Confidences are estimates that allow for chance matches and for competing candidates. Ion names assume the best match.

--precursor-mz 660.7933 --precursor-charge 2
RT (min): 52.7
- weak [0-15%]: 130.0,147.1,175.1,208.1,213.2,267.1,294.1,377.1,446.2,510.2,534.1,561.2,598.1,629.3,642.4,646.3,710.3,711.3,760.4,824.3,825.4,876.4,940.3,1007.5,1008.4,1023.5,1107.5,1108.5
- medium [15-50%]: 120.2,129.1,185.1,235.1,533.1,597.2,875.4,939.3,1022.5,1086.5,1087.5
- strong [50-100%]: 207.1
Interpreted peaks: 147.1 (y1), 294.1 (y2), 510.2 (y4), 597.2 (y5), 710.3 (y6), 824.3 (y7), 939.3 (y8), 1086.5 (y9), 235.1 (b2), 129.1 (y1-H2O), 207.1 (a2), 120.2 (imm(F)), 598.1 (y5 iso1), 825.4 (y7 iso1), 940.3 (y8 iso1), 1087.5 (y9 iso1)
Ranked matches:
  SFFDNISSEM[+15.9949]K [99%]
Mods: oxidation on M10
Precursor error: +1.3 ppm
Explained intensity: 60%
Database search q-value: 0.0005
Measured neutral mass: 1319.572 Da
Residues the ladder does not order: S1-F2, S8-E9

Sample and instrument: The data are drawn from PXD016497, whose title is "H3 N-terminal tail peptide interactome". The analysed material came from Xenopus laevis. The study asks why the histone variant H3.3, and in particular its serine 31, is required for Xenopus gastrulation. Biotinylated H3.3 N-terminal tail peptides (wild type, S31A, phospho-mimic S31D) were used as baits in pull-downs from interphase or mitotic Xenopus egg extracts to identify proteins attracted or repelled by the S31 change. Sample details: material: egg extract; extract: biotinylated H3.3 N-terminal tail peptide pull-down, streptavidin beads. Peptides were produced with trypsin as the protease. Mass spectrometer Orbitrap Fusion, fragmentation HCD. Fragments were measured at unit resolution, so match them within 0.5 m/z.